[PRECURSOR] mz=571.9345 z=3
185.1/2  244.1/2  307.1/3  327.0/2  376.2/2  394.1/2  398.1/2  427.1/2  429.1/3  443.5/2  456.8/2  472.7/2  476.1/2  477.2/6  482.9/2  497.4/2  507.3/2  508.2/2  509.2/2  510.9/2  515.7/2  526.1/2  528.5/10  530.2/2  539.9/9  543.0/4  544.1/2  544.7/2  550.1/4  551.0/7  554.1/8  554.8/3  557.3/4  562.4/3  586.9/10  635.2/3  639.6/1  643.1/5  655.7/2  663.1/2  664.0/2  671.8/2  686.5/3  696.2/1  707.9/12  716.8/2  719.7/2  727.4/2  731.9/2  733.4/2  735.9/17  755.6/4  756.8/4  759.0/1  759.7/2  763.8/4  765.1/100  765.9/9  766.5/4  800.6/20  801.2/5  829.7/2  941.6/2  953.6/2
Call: IADEINNM[Oxidation]AAQAHDGK
Confidence: 99%
Chemical formula: C69H112N22O27S | Precursor mass error: +1.7 ppm | Source protein: Dihydrolipoamide acetyltransferase component of pyruvate dehydrogenase complex (C8U37_101219, A0A2T5IRD0)
What each peak is: 765.1 = y14(2+), 800.6 = y15(2+), 707.9 = y13(2+), 528.5 = y15-H2O(3+), 586.9 = y11(2+), 429.1 = b4

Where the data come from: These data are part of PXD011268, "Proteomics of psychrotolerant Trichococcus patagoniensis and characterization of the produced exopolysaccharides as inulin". Sample source (organism): Trichococcus patagoniensis. Conditions of this sample: strain: DSM 18806T; material: cells; treatment: growth at 0 °C; extract: French press lysate, in-gel tryptic digest; fraction: gel slice b. The digestion used trypsin. Instrument and fragmentation method: LTQ Orbitrap, CID. Fragment m/z values are accurate only to about 0.5.